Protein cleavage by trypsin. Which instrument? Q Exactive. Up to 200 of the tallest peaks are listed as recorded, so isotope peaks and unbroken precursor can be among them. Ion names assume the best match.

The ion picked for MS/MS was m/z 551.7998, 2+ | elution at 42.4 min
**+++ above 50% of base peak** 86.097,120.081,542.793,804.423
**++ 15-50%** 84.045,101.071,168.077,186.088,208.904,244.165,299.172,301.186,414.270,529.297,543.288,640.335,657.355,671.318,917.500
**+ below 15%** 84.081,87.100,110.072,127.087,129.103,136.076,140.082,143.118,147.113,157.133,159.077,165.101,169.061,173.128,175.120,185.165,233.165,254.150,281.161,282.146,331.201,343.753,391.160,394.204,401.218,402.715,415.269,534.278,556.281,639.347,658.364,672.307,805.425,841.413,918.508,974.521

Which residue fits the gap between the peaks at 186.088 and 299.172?
Delta = 113.084; match: leucine or isoleucine (L/I) (residue mass 113.084).

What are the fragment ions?
147.113 y1 | 244.165 y2 | 301.186 y3 | 414.270 y4 | 529.297 y5 | 657.355 y6 | 804.423 y7 | 402.715 y7^2+ | 917.500 y8 | 974.521 y9 | 186.088 b2 | 299.172 b3 | 129.103 y1-18 | 639.347 y6-18 | 640.335 y6-17 | 394.204 y7-17^2+ | 168.077 b2-18 | 169.061 b2-17 | 281.161 b3-18 | 282.146 b3-17 | 556.281 b5-18 | 671.318 b6-18 | 841.413 b8-18 | 101.071 a1 | 542.793 precursor-18^2+ | 543.288 precursor-17^2+ | 391.160 internal-FQD | 84.045 imm(Q-17) | 84.081 imm(K-17) | 86.097 imm(L/I) | 120.081 imm(F) | 87.100 imm(L/I) isotope | 415.269 y4 isotope | 658.364 y6 isotope | 805.425 y7 isotope | 918.508 y8 isotope

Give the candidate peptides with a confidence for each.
{"QGLFQDLGPK": 0.99}

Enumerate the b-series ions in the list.
b2 and b3.

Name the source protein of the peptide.
Protein-export membrane protein SecF (secF, A0A9R0UAL1), residues 137 to 146.

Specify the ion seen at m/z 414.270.
The annotation at m/z 414.270 is y4, which stands for the last 4 residues (LGPK), charge 1+.